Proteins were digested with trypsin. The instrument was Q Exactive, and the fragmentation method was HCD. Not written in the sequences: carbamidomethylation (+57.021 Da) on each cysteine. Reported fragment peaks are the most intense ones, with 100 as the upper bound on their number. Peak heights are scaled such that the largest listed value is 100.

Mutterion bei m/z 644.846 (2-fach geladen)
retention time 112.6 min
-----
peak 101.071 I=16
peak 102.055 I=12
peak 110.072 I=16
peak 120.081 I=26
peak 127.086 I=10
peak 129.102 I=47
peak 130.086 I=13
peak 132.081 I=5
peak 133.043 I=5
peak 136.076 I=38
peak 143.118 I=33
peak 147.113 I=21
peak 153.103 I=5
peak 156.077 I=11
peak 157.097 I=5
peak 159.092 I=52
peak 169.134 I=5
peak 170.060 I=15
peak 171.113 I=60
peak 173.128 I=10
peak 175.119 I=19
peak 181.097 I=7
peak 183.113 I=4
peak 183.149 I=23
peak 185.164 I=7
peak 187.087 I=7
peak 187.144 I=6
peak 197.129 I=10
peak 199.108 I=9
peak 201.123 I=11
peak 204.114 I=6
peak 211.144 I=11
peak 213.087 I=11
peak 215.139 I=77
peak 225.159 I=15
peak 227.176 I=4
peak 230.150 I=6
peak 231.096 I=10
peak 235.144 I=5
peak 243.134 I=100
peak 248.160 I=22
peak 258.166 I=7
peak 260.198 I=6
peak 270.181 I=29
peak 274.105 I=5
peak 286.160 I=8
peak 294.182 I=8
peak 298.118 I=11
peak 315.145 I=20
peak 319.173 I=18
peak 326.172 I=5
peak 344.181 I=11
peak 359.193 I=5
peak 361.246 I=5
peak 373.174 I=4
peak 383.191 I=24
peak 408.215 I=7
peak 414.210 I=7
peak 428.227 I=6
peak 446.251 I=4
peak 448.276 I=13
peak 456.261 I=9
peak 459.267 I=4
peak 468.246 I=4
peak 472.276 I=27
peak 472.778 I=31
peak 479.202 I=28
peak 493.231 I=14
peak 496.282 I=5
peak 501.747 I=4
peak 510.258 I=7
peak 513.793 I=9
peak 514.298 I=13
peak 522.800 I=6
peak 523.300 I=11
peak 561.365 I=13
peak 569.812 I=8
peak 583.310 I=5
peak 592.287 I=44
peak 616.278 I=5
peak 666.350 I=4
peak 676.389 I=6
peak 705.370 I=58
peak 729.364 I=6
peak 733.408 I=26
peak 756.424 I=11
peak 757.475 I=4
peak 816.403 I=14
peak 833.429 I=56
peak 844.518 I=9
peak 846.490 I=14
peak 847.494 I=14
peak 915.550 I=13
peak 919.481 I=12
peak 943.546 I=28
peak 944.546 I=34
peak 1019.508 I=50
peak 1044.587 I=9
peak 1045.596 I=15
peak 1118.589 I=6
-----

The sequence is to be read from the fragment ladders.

For the precursor at m/z 644.846 in charge state 2+, the neutral mass is 1287.677 Da.

With water plus a proton (19.018) as the starting point, the y ladder from the C-terminus reads:
y1 175.119: +156.101 = R
y3 319.173: +144.054 = a gap, perhaps G + S
y4 479.202: +160.029 = C(+57.02)
y5 592.287: +113.085 = L/I
y6 705.370: +113.083 = L/I
y7 833.429: +128.059 = Q
y8 1019.508: +186.079 = W
Step from the last y ion to MH+: 269.18 = a gap, perhaps L/I + R

b series (read from the N-terminus; start 1.007, a proton):
b2 171.113: +170.106 = a gap, perhaps A + V, or G + L/I
b3 270.181: +99.068 = V
b4 456.261: +186.080 = W

These steps get as far as [gap 170.106]VWQLLC[gap 144.054]R, leaving the gaps open. Mass does not tell L from I, so L stands for either.

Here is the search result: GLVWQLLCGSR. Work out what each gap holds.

170.106: GL, 170.106 by calculation
144.054: GS, 144.053 by calculation
Peptide mass: 1287.676 Da (calculated).

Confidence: 0.99
Peak assignments: [(175.119, "y1 +R"), (319.173, "y3 +GS"), (479.202, "y4 +C"), (592.287, "y5 +L"), (705.370, "y6 +L"), (833.429, "y7 +Q"), (1019.508, "y8 +W"), (510.258, "y8^2"), (171.113, "b2 +GL"), (270.181, "b3 +V"), (456.261, "b4 +W"), (344.181, "y6-H2O^2"), (816.403, "y7-NH3"), (408.215, "y7-H2O^2"), (501.747, "y8-NH3^2"), (153.103, "b2-H2O"), (143.118, "a2"), (428.227, "internal-WQL"), (101.071, "immonium Q"), (133.043, "immonium C(cam)"), (159.092, "immonium W")]